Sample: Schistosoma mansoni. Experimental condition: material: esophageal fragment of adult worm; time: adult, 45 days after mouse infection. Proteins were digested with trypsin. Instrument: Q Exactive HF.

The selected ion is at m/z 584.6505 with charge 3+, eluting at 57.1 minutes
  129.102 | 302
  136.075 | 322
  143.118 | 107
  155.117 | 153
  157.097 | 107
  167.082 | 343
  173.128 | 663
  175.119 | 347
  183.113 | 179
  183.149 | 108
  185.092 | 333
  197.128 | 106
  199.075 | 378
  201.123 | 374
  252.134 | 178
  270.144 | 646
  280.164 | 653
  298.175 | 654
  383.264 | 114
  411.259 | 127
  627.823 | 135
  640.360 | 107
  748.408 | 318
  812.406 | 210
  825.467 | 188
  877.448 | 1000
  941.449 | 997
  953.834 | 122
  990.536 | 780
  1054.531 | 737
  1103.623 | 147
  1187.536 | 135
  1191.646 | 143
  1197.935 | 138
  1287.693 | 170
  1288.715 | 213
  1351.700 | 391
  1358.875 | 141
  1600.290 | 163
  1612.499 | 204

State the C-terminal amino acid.
It is arginine (R).

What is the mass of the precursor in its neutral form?
In daltons, 1750.930, from (m/z − 1.00728) × 3.

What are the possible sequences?
ISSIPSLIEFNTM[Oxidation]KR
Estimated confidence: 0.99
Also possible: none close

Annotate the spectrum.
ion	m/z
a2	173.13
y1	175.12
b2-H2O	183.11
b2	201.12
b3-H2O	270.14
SIP-H2O internal	280.16
SIP internal	298.18
IPSL internal	411.26
y10++	627.82
y6-CH4SO	748.41
y6	812.41
y7-CH4SO	877.45
y7	941.45
y8-CH4SO	990.54
y8	1054.53
y9-CH4SO	1103.62
y11	1351.70